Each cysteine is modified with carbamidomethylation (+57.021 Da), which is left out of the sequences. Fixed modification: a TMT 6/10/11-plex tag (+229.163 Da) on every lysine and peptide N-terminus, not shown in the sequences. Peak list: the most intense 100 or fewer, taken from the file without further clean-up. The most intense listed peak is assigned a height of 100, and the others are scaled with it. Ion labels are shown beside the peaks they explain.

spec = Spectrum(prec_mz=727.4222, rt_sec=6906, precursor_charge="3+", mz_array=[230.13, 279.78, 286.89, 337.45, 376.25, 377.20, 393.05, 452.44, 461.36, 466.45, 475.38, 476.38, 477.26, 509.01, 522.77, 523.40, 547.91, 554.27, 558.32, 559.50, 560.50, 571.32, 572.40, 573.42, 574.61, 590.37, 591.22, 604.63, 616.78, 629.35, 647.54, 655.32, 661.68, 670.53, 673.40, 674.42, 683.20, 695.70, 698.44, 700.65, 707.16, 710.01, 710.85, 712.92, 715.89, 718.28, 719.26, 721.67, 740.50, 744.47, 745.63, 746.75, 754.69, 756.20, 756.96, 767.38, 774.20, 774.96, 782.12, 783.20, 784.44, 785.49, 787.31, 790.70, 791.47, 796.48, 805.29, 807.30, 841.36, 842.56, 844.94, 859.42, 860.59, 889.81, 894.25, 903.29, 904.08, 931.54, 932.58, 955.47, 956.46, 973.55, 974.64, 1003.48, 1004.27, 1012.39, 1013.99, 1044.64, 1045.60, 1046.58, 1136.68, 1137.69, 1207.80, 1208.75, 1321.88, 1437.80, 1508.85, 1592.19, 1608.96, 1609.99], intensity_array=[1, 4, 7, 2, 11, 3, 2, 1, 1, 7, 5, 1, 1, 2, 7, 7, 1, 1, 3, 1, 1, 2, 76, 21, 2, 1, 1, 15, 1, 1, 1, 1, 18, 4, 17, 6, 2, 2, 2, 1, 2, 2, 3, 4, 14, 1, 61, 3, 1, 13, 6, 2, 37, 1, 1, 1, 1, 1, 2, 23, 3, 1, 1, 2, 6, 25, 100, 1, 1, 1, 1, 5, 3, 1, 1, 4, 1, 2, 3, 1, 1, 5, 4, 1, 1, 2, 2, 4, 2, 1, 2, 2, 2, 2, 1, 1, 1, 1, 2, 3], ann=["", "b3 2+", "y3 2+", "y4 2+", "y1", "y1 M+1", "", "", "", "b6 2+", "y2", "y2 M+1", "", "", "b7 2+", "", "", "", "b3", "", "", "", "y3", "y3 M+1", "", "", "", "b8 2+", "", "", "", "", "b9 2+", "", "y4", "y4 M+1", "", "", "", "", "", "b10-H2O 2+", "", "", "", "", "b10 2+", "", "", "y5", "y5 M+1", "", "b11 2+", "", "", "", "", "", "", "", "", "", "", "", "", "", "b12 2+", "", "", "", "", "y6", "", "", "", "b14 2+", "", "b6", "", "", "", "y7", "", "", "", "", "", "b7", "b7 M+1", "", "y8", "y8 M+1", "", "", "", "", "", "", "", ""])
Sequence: RGDLLFLYNDATPVK - 99%
PTMs: only the fixed ones | Monoisotopic mass: 2179.2407 Da | Intensity explained: 72% | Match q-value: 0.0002 | From protein: Signal peptidase complex catalytic subunit SEC11 (PAPYR_965, A0ABQ8UXP8) | Species: Paratrimastix pyriformis | Measured neutral mass: 2179.245 Da | Residues the ladder does not order: R1-D3, L4-F6

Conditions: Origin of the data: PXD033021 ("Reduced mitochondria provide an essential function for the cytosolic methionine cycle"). Sample from Paratrimastix pyriformis. Sample conditions: material: cells; tmt channels: differential centrifugation subcellular fractions (LOPIT). Protease used: trypsin. The mass spectrometer used was Orbitrap Fusion, with CID as the fragmentation method. Fragment tolerance: 0.5 m/z.